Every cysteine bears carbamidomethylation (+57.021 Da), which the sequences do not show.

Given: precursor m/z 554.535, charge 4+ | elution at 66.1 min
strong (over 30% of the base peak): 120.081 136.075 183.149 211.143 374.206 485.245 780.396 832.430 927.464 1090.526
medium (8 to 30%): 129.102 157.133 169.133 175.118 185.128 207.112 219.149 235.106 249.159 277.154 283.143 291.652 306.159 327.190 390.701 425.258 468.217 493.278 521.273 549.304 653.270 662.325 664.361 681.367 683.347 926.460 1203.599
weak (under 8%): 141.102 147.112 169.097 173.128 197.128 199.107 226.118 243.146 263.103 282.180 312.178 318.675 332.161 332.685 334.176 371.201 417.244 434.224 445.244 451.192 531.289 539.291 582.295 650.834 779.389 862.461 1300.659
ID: NKQNPVYAPLYFPEELHR 99%
Modifications: none
Elemental formula: C103H151N27O28
Intensity explained: 72%
Protein: Heme oxygenase 1 (Hmox1, P14901)
Measured neutral mass: 2214.111 Da
Residues whose order the peaks leave open: N1-K2, Y7-A8
Identified fragments: {"imm F": 120.081, "imm Y": 136.075, "AP-CO internal": 141.102, "AP internal": 169.097, "PV-CO internal": 169.133, "y1": 175.118, "PL-CO internal": 183.149, "PV internal": 197.128, "YA-CO internal": 207.112, "PL internal": 211.143, "b2-NH3": 226.118, "YA internal": 235.106, "b2": 243.146, "APL internal": 282.180, "b5-NH3²⁺": 283.143, "b5²⁺": 291.652, "y2": 312.178, "YAP internal": 332.161, "b3": 371.201, "PLY internal": 374.206, "y6²⁺": 390.701, "y3": 425.258, "y10³⁺": 434.224, "YAPL internal": 445.244, "b4-NH3": 468.217, "b4": 485.245, "PLYF internal": 521.273, "b5": 582.295, "y10²⁺": 650.834, "b6": 681.367, "y5": 683.347, "y6": 780.396, "y7": 927.464, "y8": 1090.526, "y9": 1203.599, "y10": 1300.659}
Further peaks fit a co-eluting peptide: YLGLMENLR/2 at m/z 554.79, with b2 277.154, b3 334.176, y4 531.289, y5 662.325, y7 832.430

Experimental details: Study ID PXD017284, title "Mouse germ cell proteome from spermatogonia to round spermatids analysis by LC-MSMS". Sample origin: Mus musculus. Recorded for this sample: material: male germ cells; fraction: fraction 4. Peptides were produced with trypsin as the protease. Instrument and fragmentation method: Q Exactive HF, HCD.